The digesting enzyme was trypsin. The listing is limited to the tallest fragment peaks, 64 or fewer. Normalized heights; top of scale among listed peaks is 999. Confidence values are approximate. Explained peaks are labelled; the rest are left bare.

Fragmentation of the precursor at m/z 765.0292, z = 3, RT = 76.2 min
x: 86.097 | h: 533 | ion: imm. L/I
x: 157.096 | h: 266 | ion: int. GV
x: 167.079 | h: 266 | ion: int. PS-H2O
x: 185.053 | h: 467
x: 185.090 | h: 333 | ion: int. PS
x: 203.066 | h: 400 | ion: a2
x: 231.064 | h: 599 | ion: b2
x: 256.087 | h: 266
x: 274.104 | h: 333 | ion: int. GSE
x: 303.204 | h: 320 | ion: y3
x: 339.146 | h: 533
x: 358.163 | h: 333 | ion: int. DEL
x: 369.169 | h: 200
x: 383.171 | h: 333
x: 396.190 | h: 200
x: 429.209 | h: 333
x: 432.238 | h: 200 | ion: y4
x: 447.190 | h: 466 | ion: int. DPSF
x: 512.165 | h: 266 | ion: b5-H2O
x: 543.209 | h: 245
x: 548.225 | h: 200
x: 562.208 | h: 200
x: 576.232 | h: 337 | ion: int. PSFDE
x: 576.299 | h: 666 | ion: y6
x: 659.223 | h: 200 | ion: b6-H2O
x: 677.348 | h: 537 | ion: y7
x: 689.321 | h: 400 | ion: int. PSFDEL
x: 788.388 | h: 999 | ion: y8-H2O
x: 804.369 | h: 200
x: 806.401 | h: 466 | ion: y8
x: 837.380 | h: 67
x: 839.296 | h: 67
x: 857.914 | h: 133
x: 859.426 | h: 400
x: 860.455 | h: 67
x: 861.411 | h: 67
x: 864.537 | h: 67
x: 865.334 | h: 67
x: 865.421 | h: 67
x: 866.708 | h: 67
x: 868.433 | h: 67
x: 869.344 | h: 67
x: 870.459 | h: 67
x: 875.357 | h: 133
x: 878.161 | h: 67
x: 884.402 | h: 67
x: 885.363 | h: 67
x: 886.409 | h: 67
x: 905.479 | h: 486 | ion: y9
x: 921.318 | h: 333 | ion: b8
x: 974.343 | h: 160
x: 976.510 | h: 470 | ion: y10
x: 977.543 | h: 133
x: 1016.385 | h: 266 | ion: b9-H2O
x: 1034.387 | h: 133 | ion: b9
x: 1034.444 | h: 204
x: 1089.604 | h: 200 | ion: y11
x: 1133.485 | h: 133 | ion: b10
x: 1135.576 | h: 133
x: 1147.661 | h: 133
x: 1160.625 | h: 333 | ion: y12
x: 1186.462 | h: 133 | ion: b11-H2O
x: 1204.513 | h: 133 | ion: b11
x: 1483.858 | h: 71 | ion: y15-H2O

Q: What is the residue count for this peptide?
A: The peptide is 22 residues long.

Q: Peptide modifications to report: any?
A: No, nothing to report.

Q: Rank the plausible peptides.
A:
1. DDDPSFDELVALAVETGSEGVK (99%)

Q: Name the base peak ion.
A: That's y8-H2O at m/z 788.388, in other words the last 8 residues (ETGSEGVK), charge 1+ after loss of water.

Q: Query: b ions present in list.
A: b2, b8, b9, b10 and b11.

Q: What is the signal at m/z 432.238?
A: You are looking at y4 at m/z 432.238, which corresponds to the last 4 residues (EGVK), charge 1+.

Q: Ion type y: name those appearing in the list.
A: y3, y4, y6, y7, y8, y9, y10, y11 and y12.